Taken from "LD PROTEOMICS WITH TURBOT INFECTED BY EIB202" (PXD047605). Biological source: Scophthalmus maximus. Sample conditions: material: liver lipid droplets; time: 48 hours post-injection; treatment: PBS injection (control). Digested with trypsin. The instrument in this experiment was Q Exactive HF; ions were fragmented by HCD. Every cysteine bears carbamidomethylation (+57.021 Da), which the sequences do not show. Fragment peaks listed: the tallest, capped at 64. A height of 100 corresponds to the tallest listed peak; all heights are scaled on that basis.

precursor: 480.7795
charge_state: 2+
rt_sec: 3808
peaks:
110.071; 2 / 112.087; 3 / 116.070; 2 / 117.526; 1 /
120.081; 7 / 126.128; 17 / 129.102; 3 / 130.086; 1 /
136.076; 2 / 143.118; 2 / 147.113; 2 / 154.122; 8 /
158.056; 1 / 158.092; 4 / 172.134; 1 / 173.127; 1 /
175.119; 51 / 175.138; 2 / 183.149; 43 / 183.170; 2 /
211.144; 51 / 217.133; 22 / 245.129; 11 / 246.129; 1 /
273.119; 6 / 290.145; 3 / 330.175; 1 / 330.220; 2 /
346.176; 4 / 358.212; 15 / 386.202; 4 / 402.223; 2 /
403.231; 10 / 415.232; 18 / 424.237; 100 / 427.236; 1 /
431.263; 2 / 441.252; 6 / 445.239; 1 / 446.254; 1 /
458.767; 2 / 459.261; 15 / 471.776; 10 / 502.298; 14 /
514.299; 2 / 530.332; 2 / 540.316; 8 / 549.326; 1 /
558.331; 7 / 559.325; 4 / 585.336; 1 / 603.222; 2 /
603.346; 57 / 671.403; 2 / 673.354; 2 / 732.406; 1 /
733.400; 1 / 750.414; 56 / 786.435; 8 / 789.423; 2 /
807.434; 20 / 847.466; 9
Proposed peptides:
1. FIPTVLDR: 80%
2. IFPTVLDR: 10%
3. FPITVLDR: 5%
The order of two neighbouring residues is in doubt.
Matched peaks (first sequence):
- immonium R-NH3, 112.087
- immonium F, 120.081
- y1-NH3, 158.092
- y1, 175.119
- y2-NH3, 273.119
- y2, 290.145
- a3, 330.220
- b3, 358.212
- y3-NH3, 386.202
- y3, 403.231
- a4, 431.263
- b4-H2O, 441.252
- b4, 459.261
- p-H2O^2+, 471.776
- y4, 502.298
- a5, 530.332
- b5-H2O, 540.316
- b5, 558.331
- y5-H2O, 585.336
- y5, 603.346
- b7, 786.435